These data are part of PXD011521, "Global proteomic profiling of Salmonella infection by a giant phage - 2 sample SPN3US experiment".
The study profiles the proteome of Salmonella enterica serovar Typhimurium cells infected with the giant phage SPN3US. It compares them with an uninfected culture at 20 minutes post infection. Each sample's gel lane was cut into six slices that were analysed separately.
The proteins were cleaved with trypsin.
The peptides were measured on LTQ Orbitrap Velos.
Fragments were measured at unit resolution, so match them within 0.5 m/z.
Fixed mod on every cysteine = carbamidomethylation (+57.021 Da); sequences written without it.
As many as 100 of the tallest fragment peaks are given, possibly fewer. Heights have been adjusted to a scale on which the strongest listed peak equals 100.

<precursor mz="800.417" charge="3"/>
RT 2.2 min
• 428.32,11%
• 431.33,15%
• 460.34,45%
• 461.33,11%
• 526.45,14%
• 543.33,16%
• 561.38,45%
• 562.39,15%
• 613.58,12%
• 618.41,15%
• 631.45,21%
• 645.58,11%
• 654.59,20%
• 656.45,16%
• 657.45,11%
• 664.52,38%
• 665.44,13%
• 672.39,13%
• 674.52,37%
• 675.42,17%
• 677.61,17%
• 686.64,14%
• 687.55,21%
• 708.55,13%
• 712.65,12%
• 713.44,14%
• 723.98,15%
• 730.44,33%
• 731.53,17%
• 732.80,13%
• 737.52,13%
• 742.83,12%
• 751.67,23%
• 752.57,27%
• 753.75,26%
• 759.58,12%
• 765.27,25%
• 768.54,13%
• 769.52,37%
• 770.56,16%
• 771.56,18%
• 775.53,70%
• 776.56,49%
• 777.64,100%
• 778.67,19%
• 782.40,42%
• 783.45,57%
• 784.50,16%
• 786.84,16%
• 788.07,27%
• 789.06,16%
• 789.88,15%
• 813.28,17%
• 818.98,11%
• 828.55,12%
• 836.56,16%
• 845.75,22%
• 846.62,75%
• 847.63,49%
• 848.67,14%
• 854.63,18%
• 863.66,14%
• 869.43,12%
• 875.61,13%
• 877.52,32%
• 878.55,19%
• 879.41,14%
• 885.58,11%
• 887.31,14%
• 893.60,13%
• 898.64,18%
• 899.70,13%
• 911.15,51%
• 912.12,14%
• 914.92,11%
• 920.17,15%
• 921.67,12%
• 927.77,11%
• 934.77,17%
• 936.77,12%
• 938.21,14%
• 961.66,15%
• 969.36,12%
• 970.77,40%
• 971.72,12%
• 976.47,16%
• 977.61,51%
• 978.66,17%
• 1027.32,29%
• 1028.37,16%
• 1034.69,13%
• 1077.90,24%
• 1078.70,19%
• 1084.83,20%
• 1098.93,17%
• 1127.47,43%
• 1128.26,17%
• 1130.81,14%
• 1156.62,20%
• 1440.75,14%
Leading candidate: ANE[+14.0157]VDLLEEELGNLATLTDVVK
Probability correct: 70%
Other possibilities: ANEVD[+14.0157]LLEEELGNLATLTDVVK [5%]
The site of the modification is ambiguous.
Observed mass: 2398.229 Da
Assigned peaks, taking the likeliest candidate: 428.32 -> b(4); 460.34 -> y(4); 461.33 -> y(4) isotope; 543.33 -> b(5); 561.38 -> y(5); 562.39 -> y(5) isotope; 656.45 -> b(6) or y(6)-H2O; 674.52 -> y(6); 675.42 -> y(6) isotope; 751.67 -> y(14)²⁺; 769.52 -> b(7); 770.56 -> b(7) isotope; 775.53 -> y(7); 777.64 -> b(14)²⁺; 828.55 -> y(8)-H2O; 846.62 -> y(8); 847.63 -> y(8) isotope; 863.66 -> b(16)²⁺ or y(16)-H2O²⁺; 911.15 -> b(17)-H2O²⁺; 920.17 -> b(17)²⁺ or y(17)-H2O²⁺; 970.77 -> b(18)²⁺; 1077.90 -> b(20)²⁺; 1127.47 -> b(21)²⁺; 1156.62 -> b(10); 1440.75 -> b(13)